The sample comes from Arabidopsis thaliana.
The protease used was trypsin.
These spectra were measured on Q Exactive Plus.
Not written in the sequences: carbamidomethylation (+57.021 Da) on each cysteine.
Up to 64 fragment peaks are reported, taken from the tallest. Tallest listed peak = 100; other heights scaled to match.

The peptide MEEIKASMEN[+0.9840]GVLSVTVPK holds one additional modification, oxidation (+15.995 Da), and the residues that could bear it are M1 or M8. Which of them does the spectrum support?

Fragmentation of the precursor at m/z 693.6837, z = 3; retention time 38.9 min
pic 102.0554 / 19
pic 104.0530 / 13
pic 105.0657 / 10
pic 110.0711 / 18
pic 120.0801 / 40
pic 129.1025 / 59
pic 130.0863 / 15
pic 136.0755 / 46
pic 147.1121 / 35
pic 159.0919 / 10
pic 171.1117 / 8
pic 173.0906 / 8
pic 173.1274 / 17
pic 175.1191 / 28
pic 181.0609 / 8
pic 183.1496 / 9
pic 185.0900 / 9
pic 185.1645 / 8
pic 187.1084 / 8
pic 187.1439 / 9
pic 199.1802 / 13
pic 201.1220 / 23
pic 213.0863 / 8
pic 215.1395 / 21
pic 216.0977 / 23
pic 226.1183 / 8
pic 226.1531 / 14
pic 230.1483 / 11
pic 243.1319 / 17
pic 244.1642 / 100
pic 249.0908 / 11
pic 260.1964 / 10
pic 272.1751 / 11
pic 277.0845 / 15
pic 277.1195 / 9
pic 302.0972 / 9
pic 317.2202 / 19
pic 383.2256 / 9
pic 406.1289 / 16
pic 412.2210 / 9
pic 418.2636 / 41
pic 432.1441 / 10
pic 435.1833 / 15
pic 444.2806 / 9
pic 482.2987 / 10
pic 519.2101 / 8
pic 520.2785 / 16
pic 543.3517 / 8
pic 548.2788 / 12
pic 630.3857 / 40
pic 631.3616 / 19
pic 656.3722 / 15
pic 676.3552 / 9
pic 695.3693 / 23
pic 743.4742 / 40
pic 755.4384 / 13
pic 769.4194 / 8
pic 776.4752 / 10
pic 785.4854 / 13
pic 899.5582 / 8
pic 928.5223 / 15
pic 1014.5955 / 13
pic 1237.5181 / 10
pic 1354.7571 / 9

The site is M1, and the peptide is written M[+15.9949]EEIKASMEN[+0.9840]GVLSVTVPK. b2 at 277.0845, b3 at 406.1289 and b4 at 519.2101: consistent with M1, not with M8.

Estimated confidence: 98%
Annotated peaks:
244.16  y2
129.10  y1-H2O
743.47  y7
630.39  y6
147.11  y1
102.06  Imm-E
406.13  b3
277.08  b2
130.09  y1-NH3
104.05  Imm-M
1014.60  y10
249.09  a2
272.18  y5++
1237.52  b11
444.28  y4
302.10  internal-EN[+0.9840]G
213.09  b2-CH4SO
519.21  b4
899.56  y9
543.35  y5